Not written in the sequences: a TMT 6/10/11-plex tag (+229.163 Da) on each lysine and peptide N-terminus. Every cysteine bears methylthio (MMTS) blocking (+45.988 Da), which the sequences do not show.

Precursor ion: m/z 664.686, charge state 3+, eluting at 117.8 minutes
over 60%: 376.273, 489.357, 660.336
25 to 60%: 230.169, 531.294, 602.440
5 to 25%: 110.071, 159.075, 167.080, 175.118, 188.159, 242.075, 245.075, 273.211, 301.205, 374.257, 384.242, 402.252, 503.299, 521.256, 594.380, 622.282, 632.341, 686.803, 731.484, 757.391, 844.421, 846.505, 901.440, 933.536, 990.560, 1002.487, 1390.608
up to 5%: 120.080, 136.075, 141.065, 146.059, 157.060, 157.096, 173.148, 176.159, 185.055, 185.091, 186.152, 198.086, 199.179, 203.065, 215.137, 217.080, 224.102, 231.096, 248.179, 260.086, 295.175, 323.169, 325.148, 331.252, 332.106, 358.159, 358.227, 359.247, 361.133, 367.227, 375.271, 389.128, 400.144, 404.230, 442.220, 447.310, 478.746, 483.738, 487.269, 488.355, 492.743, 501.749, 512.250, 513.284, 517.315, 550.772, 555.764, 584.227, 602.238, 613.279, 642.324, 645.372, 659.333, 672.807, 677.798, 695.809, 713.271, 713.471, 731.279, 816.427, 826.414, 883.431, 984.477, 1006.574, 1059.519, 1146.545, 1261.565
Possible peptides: {"ATEEPSGTGSDELIK": "99%"}
Modified residues: only the fixed ones
Chemical formula: C79[13C]8H144N18[15N]2O32
Theoretical neutral mass: 1991.0465 Da
Backbone bonds with an ion: 14 of 14
Residues the ladder does not order: none
Identified fragments:
  141.065 int GT-H2O
  157.096 int PS-CO
  159.075 int GT
  167.080 int PS-H2O
  185.055 int SD-H2O
  185.091 int PS
  203.065 int SD
  217.080 int DE-CO
  230.169 cleaved tag
  231.096 int TE
  242.075 int GSD-H2O
  245.075 int DE
  260.086 int GSD
  273.211 a(1)
  301.205 b(1)
  332.106 int SDE
  358.159 int DEL
  359.247 y(1)-NH3
  361.133 int TGSD
  374.257 a(2)
  376.273 y(1)
  384.242 b(2)-H2O
  389.128 int GSDE
  402.252 b(2)
  487.269 y(7)-NH3²⁺
  489.357 y(2)
  503.299 a(3)
  513.284 b(3)-H2O
  531.294 b(3)
  602.440 y(3)
  632.341 a(4)
  642.324 b(4)-H2O
  660.336 b(4)
  713.471 y(4)-H2O
  731.484 y(4)
  757.391 b(5)
  816.427 a(6)
  826.414 b(6)-H2O
  844.421 b(6)
  846.505 y(5)
  883.431 b(7)-H2O
  901.440 b(7)
  933.536 y(6)
  984.477 b(8)-H2O
  990.560 y(7)
  1002.487 b(8)
  1146.545 b(10)
  1261.565 b(11)
  1390.608 b(12)

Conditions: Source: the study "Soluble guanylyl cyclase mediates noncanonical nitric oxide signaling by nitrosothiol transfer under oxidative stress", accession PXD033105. The study's record names Mus musculus and Rattus norvegicus. Protease used: trypsin. The instrument in this experiment was Q Exactive HF.